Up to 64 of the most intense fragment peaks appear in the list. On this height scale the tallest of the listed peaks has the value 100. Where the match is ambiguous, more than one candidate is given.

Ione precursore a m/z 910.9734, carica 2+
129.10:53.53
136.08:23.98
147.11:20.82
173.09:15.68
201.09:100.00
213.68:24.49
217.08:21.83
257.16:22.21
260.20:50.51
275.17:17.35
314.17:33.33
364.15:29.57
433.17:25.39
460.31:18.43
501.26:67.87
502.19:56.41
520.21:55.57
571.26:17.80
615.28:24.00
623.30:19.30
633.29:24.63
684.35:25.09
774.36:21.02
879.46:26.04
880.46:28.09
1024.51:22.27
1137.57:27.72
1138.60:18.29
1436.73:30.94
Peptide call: AEIAGELILHN[Deamidated]GTPEQK
Confidence: strong, 95%
Error: +0.4 ppm
Share of listed intensity explained: 52%
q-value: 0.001
Precursor neutral mass: 1819.932 Da
Residues whose order the peaks leave open: A1-E2, G5-E6, L9-H10, N11-T13, P14-E15
Peak annotations:
129.10:53.53 y1-H2O
136.08:23.98 ?
147.11:20.82 y1
173.09:15.68 a2
201.09:100.00 b2
213.68:24.49 ?
217.08:21.83 ?
257.16:22.21 y2-H2O
260.20:50.51 ?
275.17:17.35 y2
314.17:33.33 b3
364.15:29.57 ?
433.17:25.39 ?
460.31:18.43 ?
501.26:67.87 y4
502.19:56.41 ?
520.21:55.57 ?
571.26:17.80 b6
615.28:24.00 ?
623.30:19.30 ?
633.29:24.63 ?
684.35:25.09 b7
774.36:21.02 y7
879.46:26.04 ?
880.46:28.09 ?
1024.51:22.27 y9
1137.57:27.72 y10
1138.60:18.29 ?
1436.73:30.94 y13

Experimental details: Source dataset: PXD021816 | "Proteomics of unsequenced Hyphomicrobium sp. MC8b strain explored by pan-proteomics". Source organism: Hyphomicrobium sp. MC8b. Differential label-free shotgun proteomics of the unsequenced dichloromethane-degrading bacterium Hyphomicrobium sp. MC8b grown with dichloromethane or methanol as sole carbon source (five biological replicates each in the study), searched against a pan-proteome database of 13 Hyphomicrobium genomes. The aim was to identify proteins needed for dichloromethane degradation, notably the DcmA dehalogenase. Conditions of this sample: strain: MC8b; material: cells; medium: mineral minimal medium; time: exponential phase; genome: PRJEB40967. Peptides were produced with trypsin as the protease. The mass spectrometer used for acquisition was Q Exactive HF.